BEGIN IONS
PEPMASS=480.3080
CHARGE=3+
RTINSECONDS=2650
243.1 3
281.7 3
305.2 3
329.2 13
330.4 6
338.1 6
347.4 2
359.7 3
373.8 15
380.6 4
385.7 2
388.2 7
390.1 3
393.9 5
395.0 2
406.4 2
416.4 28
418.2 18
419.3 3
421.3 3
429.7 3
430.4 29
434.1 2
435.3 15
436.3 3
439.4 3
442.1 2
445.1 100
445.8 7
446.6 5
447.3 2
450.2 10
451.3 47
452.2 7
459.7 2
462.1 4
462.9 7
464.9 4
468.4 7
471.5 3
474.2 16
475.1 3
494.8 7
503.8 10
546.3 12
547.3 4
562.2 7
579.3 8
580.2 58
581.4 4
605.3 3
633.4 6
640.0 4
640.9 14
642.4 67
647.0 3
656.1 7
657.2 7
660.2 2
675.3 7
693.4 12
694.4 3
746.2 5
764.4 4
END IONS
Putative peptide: [+304.2071]-LQTVLEK[+304.2071]
Chance of being right: 60%
Other contenders: LK[+304.2071]EALEK[+304.2071] 20%
Different peptides fit this precursor.
Observed mass: 1437.902 Da
Explained peaks, taking the likeliest candidate: 451.3 [y1] | 580.2 [y2] | 693.4 [y3] | 447.3 [y5^2] | 418.2 [b1] | 546.3 [b2] | 373.8 [b4^2] | 430.4 [b5^2] | 474.2 [parent-18^3] | 419.3 [b1 iso1] | 452.2 [y1 iso1] | 547.3 [b2 iso1] | 581.4 [y2 iso1] | 694.4 [y3 iso1]

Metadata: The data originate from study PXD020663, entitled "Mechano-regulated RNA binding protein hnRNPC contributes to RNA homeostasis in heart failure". The sample was prepared from Homo sapiens. The protease here was trypsin. Which instrument and fragmentation? Orbitrap Fusion Lumos and CID. Fragment masses are of low resolution, good to about 0.5 m/z.